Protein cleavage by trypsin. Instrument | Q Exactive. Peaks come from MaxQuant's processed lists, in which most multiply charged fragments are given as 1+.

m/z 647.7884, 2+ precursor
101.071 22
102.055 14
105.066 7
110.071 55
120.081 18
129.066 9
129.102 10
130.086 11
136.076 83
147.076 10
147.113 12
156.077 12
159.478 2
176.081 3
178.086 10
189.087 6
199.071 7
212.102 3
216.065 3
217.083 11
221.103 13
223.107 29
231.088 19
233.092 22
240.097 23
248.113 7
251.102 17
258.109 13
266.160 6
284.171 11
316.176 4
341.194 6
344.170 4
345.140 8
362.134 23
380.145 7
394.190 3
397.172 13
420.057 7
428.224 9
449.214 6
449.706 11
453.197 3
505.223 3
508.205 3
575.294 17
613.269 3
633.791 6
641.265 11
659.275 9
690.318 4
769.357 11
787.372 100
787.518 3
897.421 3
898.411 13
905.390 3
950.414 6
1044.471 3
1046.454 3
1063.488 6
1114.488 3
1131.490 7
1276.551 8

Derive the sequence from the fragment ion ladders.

A neutral mass of 1293.562 Da follows from the precursor at m/z 647.7884 with charge 2+.

Take water plus a proton (19.018) as the start and read the y series from the C-terminus:
y1 147.113: +128.095 = K
y2 284.171: +137.058 = H
y3 341.194: +57.023 = G
y4 428.224: +87.030 = S
y5 575.294: +147.070 = F
y6 690.318: +115.024 = D
y7 787.372: +97.054 = P
y9 1044.471: +257.099 = a gap, perhaps A + W, or C(+57.02) + P, or E + Q
y10 1131.490: +87.019 = S
Last y ion to whole peptide (MH+): 163.08 = Y

b ladder (N-terminus first), start = proton (1.007):
b2 251.102: +250.095 = a gap, perhaps S + Y
b3 380.145: +129.043 = E
b4 508.205: +128.060 = Q

Peptide matched to the spectrum: YSEQPDFSGHK, computed mass 1293.563 Da.

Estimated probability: 99%
Fragment annotation:
- imm Q, 101.071
- imm E, 102.055
- imm H, 110.071
- imm F, 120.081
- y1-H2O, 129.102
- y1-NH3, 130.086
- imm Y, 136.076
- y1, 147.113
- int(SE-CO), 189.087
- int(SE-H2O), 199.071
- int(SE), 217.083
- a2, 223.107
- b2-H2O, 233.092
- int(EQ-H2O), 240.097
- b2, 251.102
- int(EQ), 258.109
- y2-H2O, 266.160
- y2, 284.171
- y3, 341.194
- int(SEQ), 345.140
- b3-H2O, 362.134
- b3, 380.145
- y7++, 394.190
- y4, 428.224
- y8-H2O++, 449.214
- y8-NH3++, 449.706
- b4, 508.205
- y5, 575.294
- int(PDFSGH), 641.265
- y6, 690.318
- y7-H2O, 769.357
- y7, 787.372
- y8-H2O, 897.421
- y8-NH3, 898.411
- y9, 1044.471
- y10-NH3, 1114.488
- y10, 1131.490